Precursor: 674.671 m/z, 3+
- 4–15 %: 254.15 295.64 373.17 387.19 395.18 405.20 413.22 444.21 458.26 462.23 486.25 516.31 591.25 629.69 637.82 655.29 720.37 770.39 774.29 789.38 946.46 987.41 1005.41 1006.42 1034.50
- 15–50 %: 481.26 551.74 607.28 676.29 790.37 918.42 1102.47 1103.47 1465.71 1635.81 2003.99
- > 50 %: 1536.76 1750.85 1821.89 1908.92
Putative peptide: LSADVAERFPSELSGGMQK
Estimated confidence: 90%
PTMs: none; Chemical formula: C86H140N24O30S; Intensity explained: 58%; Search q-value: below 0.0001; Source protein: Organic solvent resistance transport system ATP-binding protein (CCNA_03810, A0A0H3CG33); Residues: 133-151; Measured neutral mass: 2020.991 Da; Order not fixed by the main ion series: E7-E12, S14-K19
Matched peaks: b3-H2O = 254.15, internal-SADV = 373.17, b4 = 387.19, b8-NH3++ = 413.22, a5 = 458.26, b5 = 486.25, y6 = 607.28, y7 = 720.37, y18-NH3++ = 946.46, y13 = 1465.71, y14 = 1536.76, y15 = 1635.81, y16 = 1750.85, y17 = 1821.89, y18 = 1908.92

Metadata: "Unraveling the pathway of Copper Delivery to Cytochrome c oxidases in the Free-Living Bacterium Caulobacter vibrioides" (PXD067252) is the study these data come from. Sample from Caulobacter vibrioides NA1000. Digest: trypsin. The instrument used was timsTOF Pro.